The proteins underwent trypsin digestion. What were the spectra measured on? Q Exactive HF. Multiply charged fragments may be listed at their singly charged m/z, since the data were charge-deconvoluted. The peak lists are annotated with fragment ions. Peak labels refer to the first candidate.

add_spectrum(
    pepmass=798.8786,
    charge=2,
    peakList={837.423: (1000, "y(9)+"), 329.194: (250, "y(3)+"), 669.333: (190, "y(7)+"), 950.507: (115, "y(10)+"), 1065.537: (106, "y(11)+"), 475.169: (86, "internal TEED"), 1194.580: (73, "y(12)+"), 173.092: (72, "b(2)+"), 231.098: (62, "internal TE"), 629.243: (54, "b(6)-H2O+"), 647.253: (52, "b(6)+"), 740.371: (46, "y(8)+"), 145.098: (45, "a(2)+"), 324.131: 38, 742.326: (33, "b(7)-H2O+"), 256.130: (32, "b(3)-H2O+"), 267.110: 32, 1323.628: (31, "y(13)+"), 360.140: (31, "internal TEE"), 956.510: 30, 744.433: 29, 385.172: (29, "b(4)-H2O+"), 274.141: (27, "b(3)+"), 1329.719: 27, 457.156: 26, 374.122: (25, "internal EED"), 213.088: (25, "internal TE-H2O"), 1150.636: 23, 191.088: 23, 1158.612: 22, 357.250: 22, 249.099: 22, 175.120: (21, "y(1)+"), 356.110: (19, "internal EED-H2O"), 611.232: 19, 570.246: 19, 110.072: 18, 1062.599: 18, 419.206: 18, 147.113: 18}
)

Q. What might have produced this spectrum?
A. {"TATEEDLPAPGADGPR": "firm"}